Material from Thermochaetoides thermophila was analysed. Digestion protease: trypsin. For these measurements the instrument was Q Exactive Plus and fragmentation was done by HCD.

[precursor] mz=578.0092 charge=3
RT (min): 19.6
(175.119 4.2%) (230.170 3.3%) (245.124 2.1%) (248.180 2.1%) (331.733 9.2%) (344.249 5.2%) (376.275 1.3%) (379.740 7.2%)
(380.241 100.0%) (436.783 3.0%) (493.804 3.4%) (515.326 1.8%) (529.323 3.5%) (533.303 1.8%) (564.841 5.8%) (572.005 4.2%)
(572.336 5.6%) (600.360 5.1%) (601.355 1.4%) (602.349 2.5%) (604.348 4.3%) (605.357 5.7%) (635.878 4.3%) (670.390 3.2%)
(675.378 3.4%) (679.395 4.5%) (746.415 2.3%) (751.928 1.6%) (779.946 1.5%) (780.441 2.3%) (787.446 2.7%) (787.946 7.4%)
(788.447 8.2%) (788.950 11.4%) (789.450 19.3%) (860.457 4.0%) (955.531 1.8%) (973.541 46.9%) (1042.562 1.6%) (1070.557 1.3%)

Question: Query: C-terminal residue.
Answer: Arginine, R.

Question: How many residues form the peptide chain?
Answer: A total of 13 residues.

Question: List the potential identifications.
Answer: [TMT6plex]-K[TMT6plex]GN[Deamidated]LNAAAASLSR (prob. 0.98)

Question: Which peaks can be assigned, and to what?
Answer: 380.241 b3²⁺, 973.541 y10, 564.841 b7²⁺, 572.336 parent-NH3³⁺, 600.360 b8²⁺, 679.395 b10²⁺, 635.878 b9²⁺, 572.005 parent-H2O³⁺, 175.119 y1, 860.457 y9, 529.323 b6²⁺, 493.804 b5²⁺, 675.378 y7, 230.170 cleaved tag, 670.390 b10-H2O²⁺, 436.783 b4²⁺, 746.415 y8, 245.124 y2-NH3, 955.531 y10-H2O, 533.303 y5, 1070.557 y11-H2O

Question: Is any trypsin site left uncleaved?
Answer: Yes, 1: after K1.

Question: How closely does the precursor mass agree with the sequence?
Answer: The calculated m/z comes out at 578.0088, for an error of +0.7 ppm.

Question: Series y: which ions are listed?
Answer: y1, y5, y7, y8, y9 and y10.

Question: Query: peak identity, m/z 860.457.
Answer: It is y9 at m/z 860.457: the last 9 residues (NAAAASLSR), charge 1+.